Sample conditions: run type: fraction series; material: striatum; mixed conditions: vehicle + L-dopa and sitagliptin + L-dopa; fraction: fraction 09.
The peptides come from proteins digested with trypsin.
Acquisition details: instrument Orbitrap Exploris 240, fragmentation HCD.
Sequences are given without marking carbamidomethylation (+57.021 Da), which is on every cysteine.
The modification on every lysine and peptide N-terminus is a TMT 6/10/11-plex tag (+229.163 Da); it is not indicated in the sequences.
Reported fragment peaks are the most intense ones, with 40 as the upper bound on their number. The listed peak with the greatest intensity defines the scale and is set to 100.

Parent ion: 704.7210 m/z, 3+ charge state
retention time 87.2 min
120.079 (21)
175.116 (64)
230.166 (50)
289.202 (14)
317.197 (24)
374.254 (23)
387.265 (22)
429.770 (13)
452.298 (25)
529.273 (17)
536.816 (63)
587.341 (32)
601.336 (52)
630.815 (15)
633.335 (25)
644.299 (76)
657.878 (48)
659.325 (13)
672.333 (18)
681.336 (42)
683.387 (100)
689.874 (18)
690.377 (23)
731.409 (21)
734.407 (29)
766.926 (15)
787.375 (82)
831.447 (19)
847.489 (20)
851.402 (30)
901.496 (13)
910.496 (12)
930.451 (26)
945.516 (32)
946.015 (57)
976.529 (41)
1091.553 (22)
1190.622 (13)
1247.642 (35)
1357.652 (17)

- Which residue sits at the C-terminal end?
  Residue: arginine (R).

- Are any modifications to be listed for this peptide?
  Yes: oxidation on M4.

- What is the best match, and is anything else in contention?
  - SKTM[+15.9949]VDELFAEIVR - 99%

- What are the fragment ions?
  imm F at 120.08, y1+ at 175.12, tag ion at 230.17, a1+ at 289.20, b1+ at 317.20, y3+ at 387.27, y5+ at 587.34, b7++ at 633.34, precursor-CH4SO+++ at 683.39, b8++ at 689.87, b8++ isotope at 690.38, y6+ at 734.41, y7+ at 847.49, y8+ at 976.53, y9+ at 1091.55, y10+ at 1190.62, b7-H2O+ at 1247.64

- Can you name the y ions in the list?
  y1, y3, y5, y6, y7, y8, y9 and y10.

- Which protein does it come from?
  Ras-related protein Rap-2a (Rap2a, Q80ZJ1), residues 149 to 162.